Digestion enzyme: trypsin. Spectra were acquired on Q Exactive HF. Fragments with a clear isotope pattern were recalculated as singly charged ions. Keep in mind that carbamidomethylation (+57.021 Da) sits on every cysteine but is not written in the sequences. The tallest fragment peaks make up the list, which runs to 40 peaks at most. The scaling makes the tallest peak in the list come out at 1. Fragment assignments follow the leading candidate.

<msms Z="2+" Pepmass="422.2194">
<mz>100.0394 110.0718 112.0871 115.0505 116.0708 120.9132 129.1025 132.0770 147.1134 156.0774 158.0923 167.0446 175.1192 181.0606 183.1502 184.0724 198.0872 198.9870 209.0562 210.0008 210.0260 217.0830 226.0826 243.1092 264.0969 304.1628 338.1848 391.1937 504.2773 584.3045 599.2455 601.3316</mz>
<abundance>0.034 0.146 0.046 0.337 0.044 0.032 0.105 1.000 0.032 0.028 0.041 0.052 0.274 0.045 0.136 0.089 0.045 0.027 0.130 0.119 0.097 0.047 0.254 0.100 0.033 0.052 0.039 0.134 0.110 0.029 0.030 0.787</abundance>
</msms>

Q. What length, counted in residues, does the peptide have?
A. Residues: 7.

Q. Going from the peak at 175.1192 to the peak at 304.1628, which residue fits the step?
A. A residue mass of 129.0426, that of glutamate (E), matches the observed gap of 129.0436.

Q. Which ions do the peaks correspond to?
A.
immonium R-NH3	112.09
y1-NH3	158.09
y1	175.12
b2-NH3	226.08
b2	243.11
y2	304.16
y3	391.19
y4	504.28
y5-NH3	584.30
y5	601.33

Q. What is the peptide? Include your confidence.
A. NQPLSER
Conf.: 0.99

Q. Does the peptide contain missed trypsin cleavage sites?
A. No.

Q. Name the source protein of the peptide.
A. OmpA family protein (E6A55_05010, A0AAE5ZCC5), residues 400 to 406 (other genes whose proteins hold it: 1).

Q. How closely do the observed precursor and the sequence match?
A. Taking 422.2196 as the calculated m/z, the error equals -0.5 ppm.

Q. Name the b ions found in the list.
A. b2.